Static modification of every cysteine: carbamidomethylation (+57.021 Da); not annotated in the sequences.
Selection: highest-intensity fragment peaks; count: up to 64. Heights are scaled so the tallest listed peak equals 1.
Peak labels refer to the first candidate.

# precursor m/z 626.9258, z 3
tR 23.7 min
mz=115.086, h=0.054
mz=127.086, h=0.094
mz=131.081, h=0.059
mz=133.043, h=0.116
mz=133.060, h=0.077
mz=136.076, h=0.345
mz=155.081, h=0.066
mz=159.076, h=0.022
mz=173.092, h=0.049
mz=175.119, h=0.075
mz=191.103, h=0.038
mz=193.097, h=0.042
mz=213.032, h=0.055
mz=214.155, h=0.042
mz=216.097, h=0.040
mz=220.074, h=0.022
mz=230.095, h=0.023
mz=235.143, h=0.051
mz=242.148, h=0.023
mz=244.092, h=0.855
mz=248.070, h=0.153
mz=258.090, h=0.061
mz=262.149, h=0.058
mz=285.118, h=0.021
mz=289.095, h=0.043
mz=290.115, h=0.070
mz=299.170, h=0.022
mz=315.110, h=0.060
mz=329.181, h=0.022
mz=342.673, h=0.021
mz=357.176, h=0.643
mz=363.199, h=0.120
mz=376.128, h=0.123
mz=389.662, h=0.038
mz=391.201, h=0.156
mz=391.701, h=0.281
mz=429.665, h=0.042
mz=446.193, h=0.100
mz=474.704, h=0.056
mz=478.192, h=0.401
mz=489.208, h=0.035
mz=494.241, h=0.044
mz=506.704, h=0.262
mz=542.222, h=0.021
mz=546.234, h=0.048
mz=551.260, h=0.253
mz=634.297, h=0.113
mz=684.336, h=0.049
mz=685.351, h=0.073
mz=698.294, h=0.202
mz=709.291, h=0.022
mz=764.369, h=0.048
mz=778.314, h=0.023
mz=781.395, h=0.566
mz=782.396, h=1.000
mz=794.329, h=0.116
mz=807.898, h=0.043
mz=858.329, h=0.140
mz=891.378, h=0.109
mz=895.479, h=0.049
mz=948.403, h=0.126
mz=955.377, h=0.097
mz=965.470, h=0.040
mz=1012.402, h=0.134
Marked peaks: {"y1": 175.119, "y2": 262.149, "y3": 363.199, "y4": 494.241, "y5": 551.260, "y6": 698.294, "y7": 858.329, "y7++": 429.665, "y8": 955.377, "y8++": 478.192, "y9": 1012.402, "y9++": 506.704, "y10++": 542.222, "b2": 248.070, "b3": 376.128, "b4": 489.208, "b5": 546.234, "b6": 709.291, "y6-CH4SO": 634.297, "y7-CH4SO": 794.329, "y8-CH4SO": 891.378, "y8-CH4SO++": 446.193, "y9-CH4SO": 948.403, "y9-CH4SO++": 474.704, "b7-H2O": 778.314, "a2": 220.074, "internal-SAG": 216.097, "internal-GMT": 290.115, "internal-QLG": 299.170, "internal-GPC": 315.110, "Imm-C(cam)": 133.043, "Imm-Y": 136.076}
Peptide: SCQLGYSAGPCM(ox)GMTSR
Confidence: 99%
Other possibilities: none
Formula: C73H119N23O27S4 | Share of listed intensity explained: 43% | Bond coverage: 15 of 16 | Protein: Protein AMBP (AMBP, P02760) | Residues: 230-246 | Neutral mass: 1877.756 Da | Order taken from the database: S1-C2

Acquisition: In terms of species, the sample is from Homo sapiens. The peptide ions were fragmented by HCD.